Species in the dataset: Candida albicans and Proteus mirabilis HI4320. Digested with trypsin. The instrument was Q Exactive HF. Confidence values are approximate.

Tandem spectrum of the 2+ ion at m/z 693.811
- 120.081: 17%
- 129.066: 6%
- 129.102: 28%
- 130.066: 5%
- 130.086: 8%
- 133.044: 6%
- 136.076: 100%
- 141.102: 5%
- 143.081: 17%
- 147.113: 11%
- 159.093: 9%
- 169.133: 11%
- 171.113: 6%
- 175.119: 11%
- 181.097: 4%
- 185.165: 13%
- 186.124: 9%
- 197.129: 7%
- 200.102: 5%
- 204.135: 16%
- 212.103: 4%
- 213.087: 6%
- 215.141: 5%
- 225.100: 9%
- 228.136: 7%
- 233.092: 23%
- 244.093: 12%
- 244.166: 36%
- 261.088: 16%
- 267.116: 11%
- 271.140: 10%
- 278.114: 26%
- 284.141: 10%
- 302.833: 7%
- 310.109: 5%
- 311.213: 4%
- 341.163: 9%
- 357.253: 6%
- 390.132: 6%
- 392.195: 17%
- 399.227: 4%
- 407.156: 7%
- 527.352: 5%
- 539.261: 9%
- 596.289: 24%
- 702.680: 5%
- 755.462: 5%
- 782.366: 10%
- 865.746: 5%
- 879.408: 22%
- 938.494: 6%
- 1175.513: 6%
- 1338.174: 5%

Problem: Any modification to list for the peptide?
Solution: Nope.

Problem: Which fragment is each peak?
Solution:
mz,ion
147.113,y_1+
204.135,y_2+
392.195,y_4+
539.261,y_5+
596.289,y_6+
782.366,y_7+
879.408,y_8+
278.114,b_2+
407.156,b_3+
129.102,y_1-H2O+
130.086,y_1-NH3+
186.124,y_2-H2O+
261.088,b_2-NH3+
390.132,b_3-NH3+
244.093,internal NE
284.141,internal PW
341.163,internal PWG
120.081,F immonium
136.076,Y immonium
159.093,W immonium

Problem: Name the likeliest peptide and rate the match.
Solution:
  YNETPWGFGMGK, 0.99